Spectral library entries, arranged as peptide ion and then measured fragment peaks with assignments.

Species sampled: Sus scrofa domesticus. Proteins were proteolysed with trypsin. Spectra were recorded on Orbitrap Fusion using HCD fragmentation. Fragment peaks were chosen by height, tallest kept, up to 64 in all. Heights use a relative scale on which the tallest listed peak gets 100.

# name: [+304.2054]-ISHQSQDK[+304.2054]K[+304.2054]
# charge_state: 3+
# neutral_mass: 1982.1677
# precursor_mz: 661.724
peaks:
[110.071,20] [Imm-H] [139.087,44] [141.093,23] [143.101,18] [145.100,7] [147.110,20] [149.117,45] [157.097,27] [159.104,12] [161.110,7]
[163.111,8] [175.119,13] [201.181,26] [203.184,51] [205.190,100] [219.191,17] [221.194,28] [223.201,60] [225.100,9] [304.221,7]
[305.206,37] [353.157,7] [int SHQ] [385.725,8] [b4^2] [390.296,8] [a1] [418.291,48] [b1] [420.234,8] [b5-H2O^2] [442.312,13] [y2^2] [451.313,25] [y1] [477.256,7] [487.314,12] [b2-H2O]
[505.325,17] [b2] [553.333,7] [579.406,12] [587.993,7] [596.376,6] [607.355,9] [614.386,8] [a3] [624.369,7] [b3-H2O] [628.875,10] [642.385,13] [b3]
[656.050,7] [prec-NH3^3] [728.885,6] [770.437,16] [b4] [783.442,15] [y8^2] [831.481,7] [838.461,20] [839.982,37] [840.484,45] [880.980,9] [908.508,7]
[909.020,14] [909.520,24] [918.027,8] [918.527,14] [1017.599,9] [1018.589,8] [1019.559,8] [1080.544,14] [1100.557,18] [b7] [1261.661,11]
[1262.680,8] [1374.760,14] [1456.763,8] [1457.742,7]
//
Match probability: 0.99

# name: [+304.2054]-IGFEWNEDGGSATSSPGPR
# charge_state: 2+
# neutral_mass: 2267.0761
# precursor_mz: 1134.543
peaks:
[139.087,13] [141.094,30] [143.101,22] [145.098,9] [145.109,10] [147.110,28] [149.117,9] [157.097,6] [159.091,6] [Imm-W] [159.104,11]
[161.111,6] [173.463,13] [175.119,11] [y1] [201.182,21] [203.184,30] [205.191,12] [212.140,7] [219.192,11] [221.195,18] [223.201,8]
[225.124,6] [243.134,7] [255.146,12] [y2-NH3] [269.161,5] [304.225,17] [305.208,39] [312.169,6] [y3-NH3] [342.204,8] [366.214,6] [390.297,26] [a1]
[409.220,42] [y4-NH3] [417.291,5] [418.292,90] [b1] [426.246,33] [y4] [451.315,14] [475.313,39] [b2] [496.250,5] [y5-NH3] [513.278,12] [y5] [594.388,22] [a3] [600.312,9] [y6]
[622.383,23] [b3] [677.406,10] [678.413,16] [679.414,18] [701.359,9] [y7] [723.435,8] [a4] [751.426,33] [b4] [772.392,8] [y8] [859.428,7] [y9] [909.520,7]
[916.435,7] [y10] [937.493,8] [b5] [973.471,100] [y11] [1051.554,7] [b6] [1088.494,19] [y12] [1126.034,9] [prec-NH3^2] [1217.536,12] [y13] [1295.606,11] [b8] [1314.564,5] [y14-NH3] [1331.580,18] [y14]
[1517.659,19] [y15] [1646.690,8] [y16] [1850.795,21] [y18] [1963.878,12]
//
Match probability: 0.99